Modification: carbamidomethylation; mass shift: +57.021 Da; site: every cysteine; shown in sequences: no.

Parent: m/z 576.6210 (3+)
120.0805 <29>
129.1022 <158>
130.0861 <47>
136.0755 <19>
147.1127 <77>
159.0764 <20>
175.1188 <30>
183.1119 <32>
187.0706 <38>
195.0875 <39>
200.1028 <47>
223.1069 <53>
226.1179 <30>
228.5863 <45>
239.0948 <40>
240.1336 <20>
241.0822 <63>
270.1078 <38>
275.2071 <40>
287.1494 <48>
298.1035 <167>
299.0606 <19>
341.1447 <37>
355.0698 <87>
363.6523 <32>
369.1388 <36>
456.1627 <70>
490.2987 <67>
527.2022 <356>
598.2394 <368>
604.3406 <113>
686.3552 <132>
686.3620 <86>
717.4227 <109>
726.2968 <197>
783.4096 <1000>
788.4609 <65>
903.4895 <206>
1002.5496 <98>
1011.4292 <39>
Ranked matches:
  HGTCAAQVDALNSQKK, probability 99%
Modified residues: only the fixed ones | Formula: C70H118N24O25S | Monoisotopic mass: 1726.8421 Da | Error: -0.5 ppm | Matched intensity: 53% | Protein's organism: Homo sapiens | Neutral mass: 1726.841 Da
Fragment ions: 147.11 is y1 +K | 275.21 is y2 +K | 490.30 is y4 +SQ | 604.34 is y5 +N | 717.42 is y6 +L | 788.46 is y7 +A | 903.49 is y8 +D | 1002.55 is y9 +V | 195.09 is b2 +HG | 456.16 is b4 +TC | 228.59 is b4^2 | 527.20 is b5 +A | 598.24 is b6 +A | 726.30 is b7 +Q | 363.65 is b7^2 | 1011.43 is b10 +VDA | 129.10 is y1-H2O | 130.09 is y1-NH3 | 159.08 is GT internal | 187.07 is DA internal | 200.10 is AQ internal

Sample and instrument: This sample is of Homo sapiens origin. Sample conditions: material: cerebrospinal fluid. Protease: trypsin. Which instrument? Q Exactive. Note that fragments of known charge are reported as if singly charged.